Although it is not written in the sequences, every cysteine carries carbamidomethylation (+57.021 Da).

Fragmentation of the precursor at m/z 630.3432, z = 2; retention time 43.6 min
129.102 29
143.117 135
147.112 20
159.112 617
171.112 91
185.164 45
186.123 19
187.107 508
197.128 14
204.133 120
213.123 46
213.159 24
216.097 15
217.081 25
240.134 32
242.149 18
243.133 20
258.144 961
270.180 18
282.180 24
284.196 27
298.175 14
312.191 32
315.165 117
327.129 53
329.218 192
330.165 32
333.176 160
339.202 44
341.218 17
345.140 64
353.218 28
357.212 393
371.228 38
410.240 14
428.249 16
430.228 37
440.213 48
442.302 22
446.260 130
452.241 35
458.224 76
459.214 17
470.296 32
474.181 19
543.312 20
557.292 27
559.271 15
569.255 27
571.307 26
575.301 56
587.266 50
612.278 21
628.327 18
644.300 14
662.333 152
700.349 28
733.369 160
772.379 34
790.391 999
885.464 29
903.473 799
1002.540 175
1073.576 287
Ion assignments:
ion	m/z
y1	147.11
y2	204.13
y3	333.18
y4	446.26
y5	575.30
y6	662.33
y7	733.37
y8	790.39
y9	903.47
y9++	452.24
y10	1002.54
y11	1073.58
b2	187.11
b3	258.14
b4	357.21
b5	470.30
y1-H2O	129.10
y2-H2O	186.12
y3-H2O	315.17
y4-H2O	428.25
y5-H2O	557.29
y8-H2O	772.38
y9-H2O	885.46
b3-H2O	240.13
b4-H2O	339.20
a2	159.11
a4	329.22
a5	442.30
internal VA-CO	143.12
internal VA	171.11
internal VI-CO	185.16
internal VI	213.16
internal GAS	216.10
internal SE	217.08
internal IGA	242.15
internal EI	243.13
internal VAV	270.18
internal AVI	284.20
internal SEI	330.17
internal AVIG	341.22
internal GASE	345.14
Sequence: SVAVIGASEIEGK - confident
Elemental formula: C54H94N14O20; Intensity explained: 91%; Backbone bonds with an ion: 11 of 12; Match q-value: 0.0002; Precursor neutral mass: 1258.672 Da; Order not shown by the fragments: S1-V2

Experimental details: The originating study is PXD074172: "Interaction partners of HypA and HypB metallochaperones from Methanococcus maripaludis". This sample is of Methanococcus maripaludis origin. Sample conditions: material: Strep-Tactin affinity-purified protein complexes. The proteins were cleaved with trypsin. The experiment used Orbitrap Fusion Lumos as its mass spectrometer.